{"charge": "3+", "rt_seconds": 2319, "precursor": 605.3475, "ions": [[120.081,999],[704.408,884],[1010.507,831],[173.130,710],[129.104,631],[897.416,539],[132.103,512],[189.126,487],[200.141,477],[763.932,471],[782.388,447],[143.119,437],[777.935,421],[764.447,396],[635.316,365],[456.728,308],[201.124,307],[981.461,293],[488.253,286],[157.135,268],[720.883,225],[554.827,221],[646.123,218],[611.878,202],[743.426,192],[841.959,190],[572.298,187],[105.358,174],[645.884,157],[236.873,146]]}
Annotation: 120.081 (immonium F); 132.103 (y(1)); 189.126 (y(2)); 200.141 (b(2)); 554.827 (b(11)^2); 704.408 (b(14)^2); 777.935 (b(15)^2); 841.959 (b(17)^2)
Ranking:
- KAVVTLRPGDAIEGFAGL [highly likely]
Mods: none; Formula: C82H136N22O24; Precursor error: +6.0 ppm; Backbone bonds with an ion: 6 of 17; Organism: Acididesulfobacillus acetoxydans; Measured neutral mass: 1813.021 Da
Probably mixed in: SILDFFPESR, 2+, precursor 605.81. Ions: 201.124 (b(2)); 488.253 (y(4)); 635.316 (y(5)); 782.388 (y(6)); 897.416 (y(7)); 1010.507 (y(8))

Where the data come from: The material is from Acididesulfobacillus acetoxydans. Sample conditions: strain: DSM 29876; material: cells; medium: anoxic basal medium with glycerol and yeast extract; time: mid-exponential phase; treatment: sulfate as electron acceptor (20 mM sulfate). Proteins were proteolysed with trypsin. Measured on Orbitrap Exploris 480 (HCD).